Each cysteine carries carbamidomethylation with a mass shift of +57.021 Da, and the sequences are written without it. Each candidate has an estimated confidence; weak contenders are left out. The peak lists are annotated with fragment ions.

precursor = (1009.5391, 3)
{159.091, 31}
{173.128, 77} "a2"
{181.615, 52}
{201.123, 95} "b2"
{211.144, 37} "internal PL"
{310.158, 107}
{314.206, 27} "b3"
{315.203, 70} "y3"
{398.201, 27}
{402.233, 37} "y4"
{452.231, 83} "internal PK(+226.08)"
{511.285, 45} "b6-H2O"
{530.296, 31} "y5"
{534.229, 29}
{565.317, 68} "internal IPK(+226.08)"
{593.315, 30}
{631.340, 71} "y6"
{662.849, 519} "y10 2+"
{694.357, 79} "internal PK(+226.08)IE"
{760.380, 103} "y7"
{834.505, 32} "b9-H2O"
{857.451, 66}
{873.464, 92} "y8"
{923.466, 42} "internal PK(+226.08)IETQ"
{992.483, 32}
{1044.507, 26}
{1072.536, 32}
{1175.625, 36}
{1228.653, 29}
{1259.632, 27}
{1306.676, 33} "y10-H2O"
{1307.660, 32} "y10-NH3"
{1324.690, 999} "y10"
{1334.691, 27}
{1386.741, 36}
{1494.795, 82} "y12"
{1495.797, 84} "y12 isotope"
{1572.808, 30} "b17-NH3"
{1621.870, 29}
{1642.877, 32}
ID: SIIGGTPLLFGGSNAFGIPK(+226.08)IETQSPAK
How sure: low
Measured neutral mass: 3025.595 Da

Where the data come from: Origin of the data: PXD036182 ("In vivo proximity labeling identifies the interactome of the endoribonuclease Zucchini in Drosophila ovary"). The sample was sourced from Drosophila melanogaster. Sample details: material: ovary; extract: streptavidin-enriched biotinylated peptides. Proteins were digested with trypsin. Run on Orbitrap Eclipse, fragmented with HCD.